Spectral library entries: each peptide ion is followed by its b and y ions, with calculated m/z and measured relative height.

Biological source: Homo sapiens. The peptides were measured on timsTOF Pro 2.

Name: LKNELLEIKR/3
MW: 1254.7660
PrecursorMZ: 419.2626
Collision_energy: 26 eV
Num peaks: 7
356.2292 342 b3
416.2980 725 y3
545.3406 342 y4
571.8482 999 y9^2+
658.4246 588 y5
771.5087 178 y6
900.5513 315 y7

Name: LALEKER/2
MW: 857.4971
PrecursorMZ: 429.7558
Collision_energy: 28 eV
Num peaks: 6
298.2125 186 b3
427.2551 167 b4
432.2565 238 y3
561.2991 608 y4
674.3832 999 y5
745.4203 535 y6

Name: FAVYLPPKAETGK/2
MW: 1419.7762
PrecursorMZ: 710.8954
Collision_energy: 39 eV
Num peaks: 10
318.1812 315 b3
481.2445 333 b4
505.2617 438 y5
594.3286 394 b5
633.3566 114 y6
730.4094 456 y7
827.4622 999 y8
940.5462 175 y9
1103.6095 219 y10
1202.6780 386 y11

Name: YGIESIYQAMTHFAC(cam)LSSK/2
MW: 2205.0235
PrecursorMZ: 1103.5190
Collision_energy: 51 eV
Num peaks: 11
321.1768 609 y3
334.1761 816 b3
434.2609 280 y4
594.2916 707 y5
663.3348 292 b6
665.3287 999 y6
812.3971 122 y7
1050.5037 134 y9
1181.5442 122 y10
1380.6399 146 y12
1543.7032 487 y13

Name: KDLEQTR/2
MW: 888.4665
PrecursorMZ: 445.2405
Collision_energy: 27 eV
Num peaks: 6
276.1666 999 y2
404.2252 192 y3
486.2558 596 b4
614.3144 922 b5
715.3621 192 b6
761.3788 941 y6

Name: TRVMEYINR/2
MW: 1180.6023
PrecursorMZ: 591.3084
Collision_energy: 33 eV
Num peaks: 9
289.1619 955 y2
357.2245 999 b3
565.3093 821 y4
617.3076 710 b5
694.3519 910 y5
780.3709 466 b6
825.3923 222 y6
893.4550 533 b7
924.4608 444 y7

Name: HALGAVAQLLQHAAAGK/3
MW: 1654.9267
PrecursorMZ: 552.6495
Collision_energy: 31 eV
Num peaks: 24
275.1714 333 y3
310.6794 844 b7^2+
322.1874 85 b3
346.2085 77 y4
374.7086 310 b8^2+
379.2088 410 b4
417.2456 349 y5
431.2507 999 b9^2+
450.2459 480 b5
518.7985 581 y10^2+
549.3143 395 b6
554.3045 170 y6
554.3171 93 y11^2+
620.3515 163 b7
682.3631 279 y7
691.3886 318 b14^2+
748.4100 186 b8
795.4471 287 y8
861.4941 333 b9
908.5312 287 y9
974.5782 341 b10
1036.5898 232 y10
1102.6367 349 b11
1107.6270 217 y11